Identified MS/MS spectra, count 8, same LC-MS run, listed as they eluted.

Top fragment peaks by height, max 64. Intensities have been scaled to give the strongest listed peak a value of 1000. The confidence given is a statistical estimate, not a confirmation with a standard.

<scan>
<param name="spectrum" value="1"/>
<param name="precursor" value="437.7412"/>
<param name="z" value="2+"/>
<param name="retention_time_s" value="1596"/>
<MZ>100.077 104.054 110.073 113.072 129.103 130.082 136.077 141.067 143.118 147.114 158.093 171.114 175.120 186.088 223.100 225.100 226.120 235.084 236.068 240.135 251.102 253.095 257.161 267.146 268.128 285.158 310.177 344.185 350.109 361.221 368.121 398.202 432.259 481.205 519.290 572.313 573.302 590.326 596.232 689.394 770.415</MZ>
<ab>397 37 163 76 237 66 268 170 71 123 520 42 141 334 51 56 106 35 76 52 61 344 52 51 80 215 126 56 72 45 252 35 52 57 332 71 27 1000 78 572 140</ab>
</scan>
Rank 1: NAVASASVR, probability 99%
Formula: C35H63N13O13
Calculated mass: 873.4668 Da
Error: +1.2 ppm
Intensity explained: 53%
Stretches of unproven order: N1-A2, S7-V8
What each peak is:
  175.120 y1+
  361.221 y3+
  432.259 y4+
  519.290 y5+
  590.326 y6+
  689.394 y7+
  186.088 b2+
  285.158 b3+
  572.313 y6-H2O+
  573.302 y6-NH3+
  267.146 b3-H2O+
  268.128 b3-NH3+
  158.093 a2+
  257.161 a3+
  143.118 int(AV-CO)
  171.114 int(AV)

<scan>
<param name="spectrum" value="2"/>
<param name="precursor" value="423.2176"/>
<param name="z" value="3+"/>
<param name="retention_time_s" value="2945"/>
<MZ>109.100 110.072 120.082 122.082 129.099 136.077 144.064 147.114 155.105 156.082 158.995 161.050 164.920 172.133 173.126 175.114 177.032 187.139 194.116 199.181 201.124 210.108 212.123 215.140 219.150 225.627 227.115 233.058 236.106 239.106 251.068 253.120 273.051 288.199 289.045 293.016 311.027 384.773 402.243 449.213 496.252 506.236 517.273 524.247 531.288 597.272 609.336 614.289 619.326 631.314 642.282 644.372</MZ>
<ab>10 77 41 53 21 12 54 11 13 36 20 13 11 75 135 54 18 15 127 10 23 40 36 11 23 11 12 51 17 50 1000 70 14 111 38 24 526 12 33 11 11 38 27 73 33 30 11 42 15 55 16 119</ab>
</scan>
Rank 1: HTIDGLNNDLR, probability 90%
Formula: C52H86N18O19
Calculated mass: 1266.6317 Da
Error: -0.5 ppm
Intensity explained: 14%
Species: Paramecium tetraurelia
Stretches of unproven order: H1-G5, N8-D9, L10-R11
What each peak is:
  288.199 y2+
  517.273 y4+
  631.314 y5+
  524.247 b5+
  614.289 y5-NH3+
  449.213 b4-H2O+
  506.236 b5-H2O+
  619.326 b6-H2O+
  496.252 a5+
  110.072 imm. H

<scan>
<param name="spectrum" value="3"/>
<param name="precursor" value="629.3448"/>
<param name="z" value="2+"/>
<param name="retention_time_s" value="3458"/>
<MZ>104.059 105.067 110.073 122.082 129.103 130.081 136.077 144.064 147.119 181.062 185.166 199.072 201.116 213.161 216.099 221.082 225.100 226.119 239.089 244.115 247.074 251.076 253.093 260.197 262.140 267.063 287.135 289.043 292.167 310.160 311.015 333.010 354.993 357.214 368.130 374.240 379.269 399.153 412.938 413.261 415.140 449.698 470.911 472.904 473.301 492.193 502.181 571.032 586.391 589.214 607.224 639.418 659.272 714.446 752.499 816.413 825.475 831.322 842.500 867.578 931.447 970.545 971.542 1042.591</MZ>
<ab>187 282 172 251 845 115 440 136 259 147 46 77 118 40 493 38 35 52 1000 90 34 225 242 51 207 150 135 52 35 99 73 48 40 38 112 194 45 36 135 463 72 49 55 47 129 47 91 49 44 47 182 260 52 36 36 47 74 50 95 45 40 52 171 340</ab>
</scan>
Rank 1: SQAEQQLVNLK, probability 99%
Formula: C53H92N16O19
Calculated mass: 1256.6725 Da
Error: +2.1 ppm
Intensity explained: 30%
Stretches of unproven order: S1-Q2, L10-K11
What each peak is:
  260.197 y2+
  374.240 y3+
  473.301 y4+
  586.391 y5+
  714.446 y6+
  842.500 y7+
  971.542 y8+
  1042.591 y9+
  216.099 b2+
  287.135 b3+
  129.103 y1-H2O+
  357.214 y3-NH3+
  825.475 y7-NH3+
  199.072 b2-NH3+
  399.153 b4-NH3+

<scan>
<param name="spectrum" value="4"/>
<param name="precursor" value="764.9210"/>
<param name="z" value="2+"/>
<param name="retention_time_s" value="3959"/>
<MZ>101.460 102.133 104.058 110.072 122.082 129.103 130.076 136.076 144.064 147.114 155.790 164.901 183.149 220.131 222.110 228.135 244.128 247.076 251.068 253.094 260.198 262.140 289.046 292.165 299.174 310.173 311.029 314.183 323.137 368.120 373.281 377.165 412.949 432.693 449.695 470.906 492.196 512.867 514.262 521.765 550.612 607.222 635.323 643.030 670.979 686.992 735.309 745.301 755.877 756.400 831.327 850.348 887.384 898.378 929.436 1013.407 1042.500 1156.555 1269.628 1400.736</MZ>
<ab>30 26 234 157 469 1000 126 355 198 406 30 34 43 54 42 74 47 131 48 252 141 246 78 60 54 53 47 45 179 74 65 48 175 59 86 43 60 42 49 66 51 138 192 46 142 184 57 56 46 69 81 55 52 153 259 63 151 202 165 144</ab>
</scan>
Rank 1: KGQAEDQTALNLIK, probability 99%
Formula: C65H113N19O23
Calculated mass: 1527.8257 Da
Error: +1.2 ppm
Intensity explained: 38%
Stretches of unproven order: G2-Q3, A4-E5, D6-A9
What each peak is:
  147.114 y1+
  260.198 y2+
  373.281 y3+
  1400.736 y13+
  314.183 b3+
  514.262 b5+
  929.436 b9+
  1042.500 b10+
  521.765 b10++
  1156.555 b11+
  1269.628 b12+
  635.323 b12++
  129.103 y1-H2O+
  756.400 precursor-NH3++

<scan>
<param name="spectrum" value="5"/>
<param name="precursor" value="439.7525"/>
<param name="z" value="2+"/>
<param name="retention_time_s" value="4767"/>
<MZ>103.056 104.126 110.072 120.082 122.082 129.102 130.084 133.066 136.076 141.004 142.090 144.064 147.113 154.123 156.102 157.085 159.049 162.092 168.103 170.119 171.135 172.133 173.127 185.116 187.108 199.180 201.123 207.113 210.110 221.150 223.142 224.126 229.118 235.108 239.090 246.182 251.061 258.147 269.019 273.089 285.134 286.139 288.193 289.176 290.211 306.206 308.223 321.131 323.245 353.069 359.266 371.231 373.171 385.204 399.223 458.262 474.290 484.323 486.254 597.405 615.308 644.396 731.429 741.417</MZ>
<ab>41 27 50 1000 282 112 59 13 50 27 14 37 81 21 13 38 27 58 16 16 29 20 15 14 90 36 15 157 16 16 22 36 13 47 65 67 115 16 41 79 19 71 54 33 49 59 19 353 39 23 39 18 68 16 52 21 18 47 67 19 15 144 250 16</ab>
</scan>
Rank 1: FSGLDLVK, probability 99%
Formula: C41H67N9O12
Calculated mass: 877.4909 Da
Error: -0.5 ppm
Intensity explained: 50%
Stretches of unproven order: G3-L4
What each peak is:
  147.113 y1+
  246.182 y2+
  359.266 y3+
  474.290 y4+
  644.396 y6+
  731.429 y7+
  235.108 b2+
  129.102 y1-H2O+
  130.084 y1-NH3+
  207.113 a2+
  201.123 int(LD-CO)
  229.118 int(LD)
  258.147 int(SGL)
  286.139 int(GLD)
  373.171 int(SGLD)
  399.223 int(GLDL)
  120.082 imm. F

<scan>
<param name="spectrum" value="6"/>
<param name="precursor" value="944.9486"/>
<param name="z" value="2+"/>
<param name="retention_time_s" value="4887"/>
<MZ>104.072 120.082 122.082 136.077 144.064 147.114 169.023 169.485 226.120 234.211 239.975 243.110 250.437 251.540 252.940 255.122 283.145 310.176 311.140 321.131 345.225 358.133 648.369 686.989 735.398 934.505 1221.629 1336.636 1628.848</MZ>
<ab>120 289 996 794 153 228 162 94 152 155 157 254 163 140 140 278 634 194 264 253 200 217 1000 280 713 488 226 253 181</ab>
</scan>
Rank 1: YFNQDACLAQSPQLYK, probability 99%
Formula: C85H125N21O26S
Calculated mass: 1887.8825 Da
Error: +0.1 ppm
Intensity explained: 62%
Stretches of unproven order: Y1-F2, N3-Q4, A6-L8, A9-Q10, P12-L14
What each peak is:
  147.114 y1+
  310.176 y2+
  648.369 y5+
  735.398 y6+
  934.505 y8+
  1221.629 y11+
  1336.636 y12+
  311.140 b2+
  283.145 a2+
  226.120 int(PQ)
  243.110 int(NQ)
  358.133 int(NQD)
  120.082 imm. F
  136.077 imm. Y

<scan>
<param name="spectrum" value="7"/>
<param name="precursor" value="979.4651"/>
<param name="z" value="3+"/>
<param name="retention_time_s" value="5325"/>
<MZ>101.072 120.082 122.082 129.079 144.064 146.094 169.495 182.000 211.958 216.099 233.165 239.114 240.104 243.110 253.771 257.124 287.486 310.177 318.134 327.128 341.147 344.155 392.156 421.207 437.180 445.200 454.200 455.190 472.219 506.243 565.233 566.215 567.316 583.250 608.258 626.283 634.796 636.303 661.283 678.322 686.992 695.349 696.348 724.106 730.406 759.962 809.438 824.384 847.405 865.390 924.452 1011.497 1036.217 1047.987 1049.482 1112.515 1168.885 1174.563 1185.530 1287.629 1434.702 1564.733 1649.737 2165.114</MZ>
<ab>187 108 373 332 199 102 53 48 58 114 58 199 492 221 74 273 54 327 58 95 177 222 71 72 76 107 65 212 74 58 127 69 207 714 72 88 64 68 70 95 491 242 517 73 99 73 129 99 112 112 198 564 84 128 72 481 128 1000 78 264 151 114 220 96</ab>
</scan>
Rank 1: QQTNQIETTNQSEFIYSDIEKEYK, probability 99%
Formula: C127H194N32O48
Calculated mass: 2935.3723 Da
Error: +0.4 ppm
Intensity explained: 62%
Species: Paramecium tetraurelia
Stretches of unproven order: T3-N4, Q5-I6, T8-E13, K21-E22, Y23-K24
What each peak is:
  310.177 y2+
  567.316 y4+
  696.348 y5+
  809.438 y6+
  924.452 y7+
  1011.497 y8+
  1174.563 y9+
  1287.629 y10+
  1434.702 y11+
  1047.987 y17++
  1112.515 y18++
  257.124 b2+
  472.219 b4+
  1649.737 b14+
  421.207 y3-H2O+
  239.114 b2-H2O+
  341.147 b3-NH3+
  454.200 b4-H2O+
  455.190 b4-NH3+
  583.250 b5-NH3+
  695.349 b6-H2O+
  824.384 b7-H2O+
  101.072 a1+
  216.099 int(TN)
  243.110 int(NQ)
  344.155 int(QTN)
  445.200 int(TTNQ)
  120.082 imm. F

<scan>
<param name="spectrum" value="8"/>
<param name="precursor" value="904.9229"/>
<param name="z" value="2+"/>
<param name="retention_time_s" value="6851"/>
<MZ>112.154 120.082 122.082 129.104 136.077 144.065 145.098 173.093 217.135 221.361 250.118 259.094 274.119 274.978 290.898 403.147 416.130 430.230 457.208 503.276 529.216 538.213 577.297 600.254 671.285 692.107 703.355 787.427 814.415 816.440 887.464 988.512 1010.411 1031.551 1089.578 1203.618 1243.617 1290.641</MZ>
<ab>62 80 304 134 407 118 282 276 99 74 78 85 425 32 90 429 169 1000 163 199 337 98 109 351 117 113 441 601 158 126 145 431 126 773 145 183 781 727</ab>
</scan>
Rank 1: TADDYPDPFPLFPGEK, probability 90%
Formula: C85H117N17O27
Calculated mass: 1807.8305 Da
Error: +0.4 ppm
Intensity explained: 48%
Species: Paramecium tetraurelia
Stretches of unproven order: T1-A2, P6-D7, P8-F9, P10-L11, P13-K16
What each peak is:
  430.230 y4+
  577.297 y5+
  787.427 y7+
  1031.551 y9+
  1243.617 y11+
  173.093 b2+
  403.147 b4+
  145.098 a2+
  457.208 int(PDPF)
  120.082 imm. F
  136.077 imm. Y

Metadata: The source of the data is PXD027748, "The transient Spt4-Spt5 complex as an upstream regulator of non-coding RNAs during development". Origin (species): Paramecium tetraurelia. Sample details: material: whole-cell extract; time: beginning of sexual cycle (meiosis); medium: WGP medium, then starved; extract: anti-FLAG immunoprecipitate. Proteins were digested with trypsin. MS used: Q Exactive.